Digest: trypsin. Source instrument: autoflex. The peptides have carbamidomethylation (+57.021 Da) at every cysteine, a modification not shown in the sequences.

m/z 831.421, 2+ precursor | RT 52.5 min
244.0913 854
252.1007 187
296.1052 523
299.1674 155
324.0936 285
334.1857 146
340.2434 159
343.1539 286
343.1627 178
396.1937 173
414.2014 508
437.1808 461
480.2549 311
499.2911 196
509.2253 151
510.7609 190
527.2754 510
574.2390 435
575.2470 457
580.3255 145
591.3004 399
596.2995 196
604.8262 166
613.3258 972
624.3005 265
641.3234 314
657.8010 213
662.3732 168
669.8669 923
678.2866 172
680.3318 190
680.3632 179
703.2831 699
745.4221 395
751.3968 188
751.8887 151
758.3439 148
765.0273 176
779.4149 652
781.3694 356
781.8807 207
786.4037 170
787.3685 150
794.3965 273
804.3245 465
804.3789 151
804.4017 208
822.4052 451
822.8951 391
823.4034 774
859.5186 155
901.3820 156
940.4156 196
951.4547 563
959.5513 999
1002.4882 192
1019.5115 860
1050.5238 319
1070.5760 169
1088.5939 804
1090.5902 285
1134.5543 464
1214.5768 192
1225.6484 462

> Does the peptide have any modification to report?
Nope.

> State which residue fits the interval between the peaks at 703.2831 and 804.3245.
Subtraction gives 101.0414, which matches the residue mass of threonine (T) (101.0477).

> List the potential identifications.
CYLHETLETIINR
Confidence: 99%
Other candidates: none in contention

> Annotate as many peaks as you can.
296.11 -> a2 | 324.09 -> b2 | 437.18 -> b3 | 574.24 -> b4 | 613.33 -> y10++ | 669.87 -> y11++ | 703.28 -> b5 | 745.42 -> y6 | 751.40 -> y12++ | 804.32 -> b6 | 822.41 -> precursor-H2O++ | 822.90 -> precursor-NH3++ | 823.40 -> precursor-NH3++ M+1 | 959.55 -> y8 | 1070.58 -> y9-H2O | 1088.59 -> y9 | 1225.65 -> y10

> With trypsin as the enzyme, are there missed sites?
Count: 0.